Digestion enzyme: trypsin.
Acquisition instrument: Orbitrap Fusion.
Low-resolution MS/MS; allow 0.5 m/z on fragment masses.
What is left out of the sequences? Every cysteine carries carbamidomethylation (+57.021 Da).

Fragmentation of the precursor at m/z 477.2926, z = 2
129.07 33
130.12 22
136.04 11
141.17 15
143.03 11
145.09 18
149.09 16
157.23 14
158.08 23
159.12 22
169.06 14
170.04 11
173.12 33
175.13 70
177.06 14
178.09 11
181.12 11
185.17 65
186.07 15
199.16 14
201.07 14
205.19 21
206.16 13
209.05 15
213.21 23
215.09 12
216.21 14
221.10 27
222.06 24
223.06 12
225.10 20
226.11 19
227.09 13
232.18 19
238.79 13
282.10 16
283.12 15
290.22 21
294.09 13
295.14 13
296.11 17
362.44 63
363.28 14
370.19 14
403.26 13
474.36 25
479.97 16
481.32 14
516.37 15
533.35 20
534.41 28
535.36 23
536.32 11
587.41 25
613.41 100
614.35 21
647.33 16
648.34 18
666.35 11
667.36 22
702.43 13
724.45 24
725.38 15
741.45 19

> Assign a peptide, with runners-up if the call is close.
VIQPLIDR [99%]

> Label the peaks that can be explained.
613.41	y5
175.13	y1
185.17	a2
362.44	y6-H2O++
534.41	b5-NH3
724.45	y6-NH3
213.21	b2
614.35	y5 isotope
290.22	y2
533.35	b5-H2O
741.45	y6
725.38	y6-NH3 isotope
516.37	y4
403.26	y3

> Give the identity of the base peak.
m/z 613.41 is due to y5, that is, the last 5 residues (PLIDR), charge 1+.